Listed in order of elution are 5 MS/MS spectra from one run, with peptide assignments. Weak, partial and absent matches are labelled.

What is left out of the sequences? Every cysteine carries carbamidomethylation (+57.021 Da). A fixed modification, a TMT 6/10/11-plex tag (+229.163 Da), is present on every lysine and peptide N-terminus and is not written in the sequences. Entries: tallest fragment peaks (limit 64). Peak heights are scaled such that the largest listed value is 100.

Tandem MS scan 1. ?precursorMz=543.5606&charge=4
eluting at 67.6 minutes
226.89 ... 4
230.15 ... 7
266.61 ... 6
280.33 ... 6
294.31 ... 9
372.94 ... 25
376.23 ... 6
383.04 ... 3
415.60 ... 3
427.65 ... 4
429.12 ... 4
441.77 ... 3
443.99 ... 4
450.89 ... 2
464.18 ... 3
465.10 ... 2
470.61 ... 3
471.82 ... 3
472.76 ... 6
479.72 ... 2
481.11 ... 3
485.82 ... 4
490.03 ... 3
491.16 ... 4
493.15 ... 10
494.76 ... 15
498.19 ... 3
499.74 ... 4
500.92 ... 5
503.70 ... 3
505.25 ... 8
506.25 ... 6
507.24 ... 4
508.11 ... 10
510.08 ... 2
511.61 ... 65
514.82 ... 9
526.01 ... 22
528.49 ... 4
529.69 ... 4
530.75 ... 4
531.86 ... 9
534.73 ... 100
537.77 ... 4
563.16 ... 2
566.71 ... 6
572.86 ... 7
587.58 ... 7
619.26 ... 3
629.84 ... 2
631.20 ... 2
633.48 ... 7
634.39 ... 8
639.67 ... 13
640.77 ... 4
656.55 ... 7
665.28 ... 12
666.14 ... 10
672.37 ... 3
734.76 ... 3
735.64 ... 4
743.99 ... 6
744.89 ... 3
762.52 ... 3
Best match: KPTFQLSS(+79.97)PDRK
Estimated confidence: good
Other contenders: KPTFQLS(+79.97)SPDRK - speculative
Too few site-determining ions to place the modification firmly.
Observed mass: 2170.213 Da | Residues the ladder does not order: P2-S8, P9-R11
Ion assignments (top candidate):
226.89 ... 4 unassigned
230.15 ... 7 unassigned
266.61 ... 6 unassigned
280.33 ... 6 unassigned
294.31 ... 9 b1++
372.94 ... 25 y4++
376.23 ... 6 y1
383.04 ... 3 unassigned
415.60 ... 3 unassigned
427.65 ... 4 unassigned
429.12 ... 4 unassigned
441.77 ... 3 unassigned
443.99 ... 4 unassigned
450.89 ... 2 unassigned
464.18 ... 3 unassigned
465.10 ... 2 unassigned
470.61 ... 3 unassigned
471.82 ... 3 unassigned
472.76 ... 6 unassigned
479.72 ... 2 unassigned
481.11 ... 3 unassigned
485.82 ... 4 unassigned
490.03 ... 3 unassigned
491.16 ... 4 unassigned
493.15 ... 10 unassigned
494.76 ... 15 unassigned
498.19 ... 3 unassigned
499.74 ... 4 unassigned
500.92 ... 5 unassigned
503.70 ... 3 unassigned
505.25 ... 8 unassigned
506.25 ... 6 unassigned
507.24 ... 4 unassigned
508.11 ... 10 unassigned
510.08 ... 2 unassigned
511.61 ... 65 unassigned
514.82 ... 9 unassigned
526.01 ... 22 unassigned
528.49 ... 4 unassigned
529.69 ... 4 unassigned
530.75 ... 4 unassigned
531.86 ... 9 unassigned
534.73 ... 100 unassigned
537.77 ... 4 unassigned
563.16 ... 2 unassigned
566.71 ... 6 unassigned
572.86 ... 7 unassigned
587.58 ... 7 unassigned
619.26 ... 3 unassigned
629.84 ... 2 unassigned
631.20 ... 2 unassigned
633.48 ... 7 unassigned
634.39 ... 8 unassigned
639.67 ... 13 unassigned
640.77 ... 4 unassigned
656.55 ... 7 unassigned
665.28 ... 12 b8-H3PO4++
666.14 ... 10 unassigned
672.37 ... 3 unassigned
734.76 ... 3 unassigned
735.64 ... 4 unassigned
743.99 ... 6 unassigned
744.89 ... 3 unassigned
762.52 ... 3 unassigned

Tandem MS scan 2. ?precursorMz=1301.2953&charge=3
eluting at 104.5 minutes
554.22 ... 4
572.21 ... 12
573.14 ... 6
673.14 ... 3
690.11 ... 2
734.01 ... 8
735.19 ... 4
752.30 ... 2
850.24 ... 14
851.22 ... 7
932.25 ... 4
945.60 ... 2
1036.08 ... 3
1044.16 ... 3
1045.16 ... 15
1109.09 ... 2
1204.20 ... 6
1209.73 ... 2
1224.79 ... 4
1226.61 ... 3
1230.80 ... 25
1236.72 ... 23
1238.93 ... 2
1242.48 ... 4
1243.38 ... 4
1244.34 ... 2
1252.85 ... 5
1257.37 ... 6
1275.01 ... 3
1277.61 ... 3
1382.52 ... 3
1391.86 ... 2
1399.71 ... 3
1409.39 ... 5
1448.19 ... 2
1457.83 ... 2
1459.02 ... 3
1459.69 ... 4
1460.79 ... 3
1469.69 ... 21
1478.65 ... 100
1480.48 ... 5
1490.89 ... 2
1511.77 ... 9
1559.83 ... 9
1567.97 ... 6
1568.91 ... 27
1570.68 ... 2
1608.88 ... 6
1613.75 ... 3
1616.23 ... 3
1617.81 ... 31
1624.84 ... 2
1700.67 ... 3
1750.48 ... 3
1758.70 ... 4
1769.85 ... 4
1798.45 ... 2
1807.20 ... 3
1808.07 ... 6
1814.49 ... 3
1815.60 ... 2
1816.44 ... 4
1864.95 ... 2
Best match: TAST(+79.97)PTPPQTGGS(+79.97)LEPQPNGESPQVAVIIRPDDR
Estimated confidence: speculative
Other contenders: TAS(+79.97)TPTPPQTGGS(+79.97)LEPQPNGESPQVAVIIRPDDR - speculative; TASTPT(+79.97)PPQTGGS(+79.97)LEPQPNGESPQVAVIIRPDDR - speculative; TAST(+79.97)PTPPQTGGSLEPQPNGES(+79.97)PQVAVIIRPDDR - speculative
Too few site-determining ions to place the modification firmly.
Observed mass: 3900.864 Da
Ion assignments (top candidate):
554.22 ... 4 unassigned
572.21 ... 12 b4-H3PO4
573.14 ... 6 unassigned
673.14 ... 3 unassigned
690.11 ... 2 unassigned
734.01 ... 8 unassigned
735.19 ... 4 unassigned
752.30 ... 2 unassigned
850.24 ... 14 b6-H2O
851.22 ... 7 b6-H2O M+1
932.25 ... 4 y17++
945.60 ... 2 unassigned
1036.08 ... 3 unassigned
1044.16 ... 3 unassigned
1045.16 ... 15 unassigned
1109.09 ... 2 y20++
1204.20 ... 6 unassigned
1209.73 ... 2 unassigned
1224.79 ... 4 unassigned
1226.61 ... 3 unassigned
1230.80 ... 25 unassigned
1236.72 ... 23 unassigned
1238.93 ... 2 unassigned
1242.48 ... 4 unassigned
1243.38 ... 4 unassigned
1244.34 ... 2 unassigned
1252.85 ... 5 unassigned
1257.37 ... 6 y24-H3PO4++
1275.01 ... 3 unassigned
1277.61 ... 3 y23++
1382.52 ... 3 unassigned
1391.86 ... 2 unassigned
1399.71 ... 3 unassigned
1409.39 ... 5 unassigned
1448.19 ... 2 unassigned
1457.83 ... 2 unassigned
1459.02 ... 3 unassigned
1459.69 ... 4 unassigned
1460.79 ... 3 unassigned
1469.69 ... 21 y27++
1478.65 ... 100 unassigned
1480.48 ... 5 unassigned
1490.89 ... 2 unassigned
1511.77 ... 9 unassigned
1559.83 ... 9 unassigned
1567.97 ... 6 y30-H3PO4++
1568.91 ... 27 unassigned
1570.68 ... 2 unassigned
1608.88 ... 6 unassigned
1613.75 ... 3 unassigned
1616.23 ... 3 unassigned
1617.81 ... 31 unassigned
1624.84 ... 2 unassigned
1700.67 ... 3 unassigned
1750.48 ... 3 unassigned
1758.70 ... 4 unassigned
1769.85 ... 4 unassigned
1798.45 ... 2 unassigned
1807.20 ... 3 unassigned
1808.07 ... 6 unassigned
1814.49 ... 3 unassigned
1815.60 ... 2 unassigned
1816.44 ... 4 unassigned
1864.95 ... 2 unassigned

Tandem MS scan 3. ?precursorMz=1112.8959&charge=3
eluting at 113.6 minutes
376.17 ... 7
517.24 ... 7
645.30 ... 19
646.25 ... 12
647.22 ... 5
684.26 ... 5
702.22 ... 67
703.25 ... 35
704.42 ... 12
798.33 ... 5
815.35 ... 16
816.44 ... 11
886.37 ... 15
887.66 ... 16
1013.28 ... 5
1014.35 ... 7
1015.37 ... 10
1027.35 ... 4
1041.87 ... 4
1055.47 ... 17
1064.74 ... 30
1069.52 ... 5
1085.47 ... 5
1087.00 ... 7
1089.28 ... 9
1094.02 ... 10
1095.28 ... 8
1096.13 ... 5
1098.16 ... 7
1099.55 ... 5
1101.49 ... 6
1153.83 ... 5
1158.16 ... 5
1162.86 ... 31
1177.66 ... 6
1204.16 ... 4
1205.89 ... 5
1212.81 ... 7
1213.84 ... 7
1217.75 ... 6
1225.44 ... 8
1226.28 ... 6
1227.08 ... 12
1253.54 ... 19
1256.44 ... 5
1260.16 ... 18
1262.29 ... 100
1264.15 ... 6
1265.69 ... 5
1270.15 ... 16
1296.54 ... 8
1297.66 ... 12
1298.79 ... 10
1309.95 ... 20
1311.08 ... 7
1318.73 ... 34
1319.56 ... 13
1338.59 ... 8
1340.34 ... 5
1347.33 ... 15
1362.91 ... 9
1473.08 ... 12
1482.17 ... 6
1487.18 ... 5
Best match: SAEPLANTVLAS(+79.97)ETEEEGNAQALGPTAK
Estimated confidence: fair
Other contenders: SAEPLANTVLASET(+79.97)EEEGNAQALGPTAK - speculative
Too few site-determining ions to place the modification firmly.
Observed mass: 3335.666 Da
Ion assignments (top candidate):
376.17 ... 7 y1
517.24 ... 7 b3
645.30 ... 19 y4
646.25 ... 12 unassigned
647.22 ... 5 unassigned
684.26 ... 5 y5-H2O
702.22 ... 67 y5
703.25 ... 35 y5 M+1
704.42 ... 12 unassigned
798.33 ... 5 unassigned
815.35 ... 16 y6
816.44 ... 11 unassigned
886.37 ... 15 y7
887.66 ... 16 unassigned
1013.28 ... 5 b8
1014.35 ... 7 y8
1015.37 ... 10 unassigned
1027.35 ... 4 unassigned
1041.87 ... 4 unassigned
1055.47 ... 17 unassigned
1064.74 ... 30 unassigned
1069.52 ... 5 b18++
1085.47 ... 5 y9
1087.00 ... 7 unassigned
1089.28 ... 9 unassigned
1094.02 ... 10 unassigned
1095.28 ... 8 unassigned
1096.13 ... 5 unassigned
1098.16 ... 7 unassigned
1099.55 ... 5 unassigned
1101.49 ... 6 unassigned
1153.83 ... 5 unassigned
1158.16 ... 5 unassigned
1162.86 ... 31 y20++
1177.66 ... 6 unassigned
1204.16 ... 4 unassigned
1205.89 ... 5 unassigned
1212.81 ... 7 unassigned
1213.84 ... 7 unassigned
1217.75 ... 6 unassigned
1225.44 ... 8 b10
1226.28 ... 6 b10 M+1
1227.08 ... 12 unassigned
1253.54 ... 19 unassigned
1256.44 ... 5 unassigned
1260.16 ... 18 unassigned
1262.29 ... 100 unassigned
1264.15 ... 6 unassigned
1265.69 ... 5 unassigned
1270.15 ... 16 y22++
1296.54 ... 8 b11
1297.66 ... 12 b24-H3PO4++
1298.79 ... 10 unassigned
1309.95 ... 20 unassigned
1311.08 ... 7 unassigned
1318.73 ... 34 unassigned
1319.56 ... 13 unassigned
1338.59 ... 8 unassigned
1340.34 ... 5 unassigned
1347.33 ... 15 unassigned
1362.91 ... 9 unassigned
1473.08 ... 12 unassigned
1482.17 ... 6 unassigned
1487.18 ... 5 unassigned

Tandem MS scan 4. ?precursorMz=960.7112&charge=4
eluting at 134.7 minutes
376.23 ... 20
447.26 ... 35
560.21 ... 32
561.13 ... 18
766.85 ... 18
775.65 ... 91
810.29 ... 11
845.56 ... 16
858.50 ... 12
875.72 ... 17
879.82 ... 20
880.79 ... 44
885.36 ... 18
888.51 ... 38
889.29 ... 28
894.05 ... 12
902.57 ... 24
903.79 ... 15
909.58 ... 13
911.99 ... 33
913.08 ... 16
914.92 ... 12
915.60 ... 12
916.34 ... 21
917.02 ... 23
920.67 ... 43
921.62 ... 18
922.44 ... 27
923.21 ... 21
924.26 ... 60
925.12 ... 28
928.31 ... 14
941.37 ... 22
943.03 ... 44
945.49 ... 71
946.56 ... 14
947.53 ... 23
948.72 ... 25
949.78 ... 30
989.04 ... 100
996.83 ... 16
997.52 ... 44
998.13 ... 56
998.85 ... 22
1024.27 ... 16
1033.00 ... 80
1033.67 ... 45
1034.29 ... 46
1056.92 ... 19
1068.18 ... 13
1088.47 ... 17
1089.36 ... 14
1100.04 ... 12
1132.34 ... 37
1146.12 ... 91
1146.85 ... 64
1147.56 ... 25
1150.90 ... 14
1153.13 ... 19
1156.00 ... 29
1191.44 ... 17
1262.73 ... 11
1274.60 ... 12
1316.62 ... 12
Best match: TNDGGLAAGS(+79.97)PAMHVASFAPEPCTDNSDSLIAK
Estimated confidence: fair
Other contenders: TNDGGLAAGSPAMHVAS(+79.97)FAPEPCTDNSDSLIAK - speculative
Too few site-determining ions to place the modification firmly.
Observed mass: 3838.816 Da
Ion assignments (top candidate):
376.23 ... 20 y1
447.26 ... 35 y2
560.21 ... 32 y3 or b3
561.13 ... 18 unassigned
766.85 ... 18 unassigned
775.65 ... 91 unassigned
810.29 ... 11 unassigned
845.56 ... 16 unassigned
858.50 ... 12 b7 or y6-NH3
875.72 ... 17 y6
879.82 ... 20 unassigned
880.79 ... 44 b16++
885.36 ... 18 unassigned
888.51 ... 38 y14++
889.29 ... 28 unassigned
894.05 ... 12 unassigned
902.57 ... 24 unassigned
903.79 ... 15 unassigned
909.58 ... 13 unassigned
911.99 ... 33 unassigned
913.08 ... 16 unassigned
914.92 ... 12 unassigned
915.60 ... 12 unassigned
916.34 ... 21 unassigned
917.02 ... 23 unassigned
920.67 ... 43 unassigned
921.62 ... 18 unassigned
922.44 ... 27 unassigned
923.21 ... 21 unassigned
924.26 ... 60 b17++ or y15++
925.12 ... 28 unassigned
928.31 ... 14 unassigned
941.37 ... 22 unassigned
943.03 ... 44 unassigned
945.49 ... 71 unassigned
946.56 ... 14 unassigned
947.53 ... 23 unassigned
948.72 ... 25 b18-H3PO4++
949.78 ... 30 unassigned
989.04 ... 100 unassigned
996.83 ... 16 unassigned
997.52 ... 44 y16++ or b18++
998.13 ... 56 unassigned
998.85 ... 22 unassigned
1024.27 ... 16 unassigned
1033.00 ... 80 b19++
1033.67 ... 45 unassigned
1034.29 ... 46 unassigned
1056.92 ... 19 unassigned
1068.18 ... 13 unassigned
1088.47 ... 17 unassigned
1089.36 ... 14 unassigned
1100.04 ... 12 unassigned
1132.34 ... 37 unassigned
1146.12 ... 91 b21++
1146.85 ... 64 unassigned
1147.56 ... 25 unassigned
1150.90 ... 14 unassigned
1153.13 ... 19 unassigned
1156.00 ... 29 unassigned
1191.44 ... 17 y9
1262.73 ... 11 unassigned
1274.60 ... 12 b23++ or y10-H2O
1316.62 ... 12 unassigned

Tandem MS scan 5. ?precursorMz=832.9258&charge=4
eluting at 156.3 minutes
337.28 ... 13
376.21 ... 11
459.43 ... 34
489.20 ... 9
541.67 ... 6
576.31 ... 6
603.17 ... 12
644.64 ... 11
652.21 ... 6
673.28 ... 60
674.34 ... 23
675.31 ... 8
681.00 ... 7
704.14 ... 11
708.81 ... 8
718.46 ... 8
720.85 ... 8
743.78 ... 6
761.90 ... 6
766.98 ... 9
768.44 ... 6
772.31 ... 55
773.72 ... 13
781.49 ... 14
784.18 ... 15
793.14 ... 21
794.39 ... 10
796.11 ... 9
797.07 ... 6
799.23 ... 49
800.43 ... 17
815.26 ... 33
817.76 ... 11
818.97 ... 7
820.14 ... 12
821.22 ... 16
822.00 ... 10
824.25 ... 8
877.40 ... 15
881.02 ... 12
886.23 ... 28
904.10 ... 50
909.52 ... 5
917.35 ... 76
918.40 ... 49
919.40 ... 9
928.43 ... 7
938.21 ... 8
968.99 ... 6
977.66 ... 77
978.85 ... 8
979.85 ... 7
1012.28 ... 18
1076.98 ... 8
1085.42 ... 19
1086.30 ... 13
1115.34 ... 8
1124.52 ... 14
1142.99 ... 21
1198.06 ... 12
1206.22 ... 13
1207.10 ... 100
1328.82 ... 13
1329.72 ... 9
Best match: KQS(+79.97)LYEEENFFSENQPFPSLK
Estimated confidence: tentative
Other contenders: KQSLY(+79.97)EEENFFSENQPFPSLK - tentative
Too few site-determining ions to place the modification firmly.
Observed mass: 3327.674 Da
Ion assignments (top candidate):
337.28 ... 13 y4++
376.21 ... 11 y1
459.43 ... 34 y6++
489.20 ... 9 y2
541.67 ... 6 unassigned
576.31 ... 6 y3
603.17 ... 12 unassigned
644.64 ... 11 b6++
652.21 ... 6 unassigned
673.28 ... 60 y4
674.34 ... 23 y4 M+1
675.31 ... 8 unassigned
681.00 ... 7 unassigned
704.14 ... 11 unassigned
708.81 ... 8 b7++
718.46 ... 8 unassigned
720.85 ... 8 unassigned
743.78 ... 6 unassigned
761.90 ... 6 y11++
766.98 ... 9 unassigned
768.44 ... 6 unassigned
772.31 ... 55 unassigned
773.72 ... 13 b8++
781.49 ... 14 b9-H3PO4++
784.18 ... 15 unassigned
793.14 ... 21 unassigned
794.39 ... 10 unassigned
796.11 ... 9 unassigned
797.07 ... 6 unassigned
799.23 ... 49 unassigned
800.43 ... 17 unassigned
815.26 ... 33 unassigned
817.76 ... 11 unassigned
818.97 ... 7 unassigned
820.14 ... 12 unassigned
821.22 ... 16 unassigned
822.00 ... 10 unassigned
824.25 ... 8 unassigned
877.40 ... 15 unassigned
881.02 ... 12 unassigned
886.23 ... 28 unassigned
904.10 ... 50 b10++
909.52 ... 5 unassigned
917.35 ... 76 y6
918.40 ... 49 y6 M+1
919.40 ... 9 unassigned
928.43 ... 7 b11-H3PO4++
938.21 ... 8 unassigned
968.99 ... 6 unassigned
977.66 ... 77 b11++
978.85 ... 8 unassigned
979.85 ... 7 unassigned
1012.28 ... 18 unassigned
1076.98 ... 8 unassigned
1085.42 ... 19 b13++
1086.30 ... 13 unassigned
1115.34 ... 8 unassigned
1124.52 ... 14 unassigned
1142.99 ... 21 b14++
1198.06 ... 12 unassigned
1206.22 ... 13 b16-H3PO4++
1207.10 ... 100 unassigned
1328.82 ... 13 b17++
1329.72 ... 9 unassigned

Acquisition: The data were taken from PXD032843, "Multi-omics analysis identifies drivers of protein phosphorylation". The sample was obtained from Mus musculus. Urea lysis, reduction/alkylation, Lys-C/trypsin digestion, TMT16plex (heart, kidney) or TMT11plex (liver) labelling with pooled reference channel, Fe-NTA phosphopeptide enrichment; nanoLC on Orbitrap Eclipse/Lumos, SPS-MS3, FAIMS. Experimental condition: strain: Collaborative Cross strains (mixed in multiplex); material: liver; treatment: fasted 6 hours; extract: Fe-NTA phosphopeptide enrichment; multiplexed samples: male and female mice of 58 Collaborative Cross strains plus pooled reference. The protein sample was treated with trypsin for digestion. Method used for fragmentation: CID. The fragment scans are low resolution (about ±0.5 m/z).